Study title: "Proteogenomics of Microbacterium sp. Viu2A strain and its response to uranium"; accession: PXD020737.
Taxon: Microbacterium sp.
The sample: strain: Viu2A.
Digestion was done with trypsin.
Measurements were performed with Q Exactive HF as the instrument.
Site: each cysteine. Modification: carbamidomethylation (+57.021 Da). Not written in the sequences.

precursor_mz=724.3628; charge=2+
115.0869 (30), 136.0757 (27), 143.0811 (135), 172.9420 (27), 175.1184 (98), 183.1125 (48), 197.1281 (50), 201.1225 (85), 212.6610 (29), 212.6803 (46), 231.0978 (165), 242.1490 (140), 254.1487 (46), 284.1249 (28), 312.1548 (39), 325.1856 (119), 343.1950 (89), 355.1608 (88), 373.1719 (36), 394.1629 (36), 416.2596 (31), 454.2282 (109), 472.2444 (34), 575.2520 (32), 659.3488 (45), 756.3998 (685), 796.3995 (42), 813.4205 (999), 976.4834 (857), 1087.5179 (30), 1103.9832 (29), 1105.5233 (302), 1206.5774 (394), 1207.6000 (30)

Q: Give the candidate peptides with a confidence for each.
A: AAVTEYGPGGEQLR - confident, 99%

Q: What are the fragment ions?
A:
ion	m/z
y1+	175.1184
y3+	416.2596
y6+	659.3488
y7+	756.3998
y8+	813.4205
y9+	976.4834
y10+	1105.5233
y11+	1206.5774
b2+	143.0811
b3+	242.1490
b4+	343.1950
b5+	472.2444
y8-NH3+	796.3995
y10-H2O+	1087.5179
b4-H2O+	325.1856
b5-H2O+	454.2282
a2+	115.0869
int(VT-H2O)	183.1125
int(VT)	201.1225
int(TE)	231.0978
int(TEY)	394.1629
imm Y	136.0757